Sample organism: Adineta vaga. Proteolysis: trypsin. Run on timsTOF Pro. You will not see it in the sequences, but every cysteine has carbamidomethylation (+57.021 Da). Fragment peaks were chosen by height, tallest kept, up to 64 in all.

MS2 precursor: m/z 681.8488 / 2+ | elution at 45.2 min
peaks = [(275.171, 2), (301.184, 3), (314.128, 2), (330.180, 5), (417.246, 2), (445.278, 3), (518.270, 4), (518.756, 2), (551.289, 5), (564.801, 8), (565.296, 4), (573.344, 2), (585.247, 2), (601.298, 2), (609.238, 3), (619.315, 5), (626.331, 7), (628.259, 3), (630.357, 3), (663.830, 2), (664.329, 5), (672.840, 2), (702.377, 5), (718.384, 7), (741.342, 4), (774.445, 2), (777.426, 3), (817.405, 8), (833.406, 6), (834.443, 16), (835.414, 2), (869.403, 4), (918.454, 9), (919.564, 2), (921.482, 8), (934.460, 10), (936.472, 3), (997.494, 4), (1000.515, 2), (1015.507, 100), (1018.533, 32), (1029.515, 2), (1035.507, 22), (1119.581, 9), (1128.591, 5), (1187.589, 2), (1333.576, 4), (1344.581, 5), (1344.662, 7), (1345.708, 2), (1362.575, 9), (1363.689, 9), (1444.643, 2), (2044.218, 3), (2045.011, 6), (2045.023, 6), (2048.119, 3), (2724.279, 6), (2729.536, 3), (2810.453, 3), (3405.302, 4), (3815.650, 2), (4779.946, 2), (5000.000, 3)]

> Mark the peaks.
275.171 (y_2), 445.278 (y_4), 702.377 (y_6), 817.405 (y_7), 918.454 (y_8), 1015.507 (y_9), 1128.591 (y_10), 564.801 (y_10(2+)), 997.494 (y_9-H2O), 330.180 (b_3-H2O), 672.840 (p-H2O(2+)), 628.259 (internal-PTDEQG)

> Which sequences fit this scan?
- FSLPTDEQGIQK: almost certain, 99%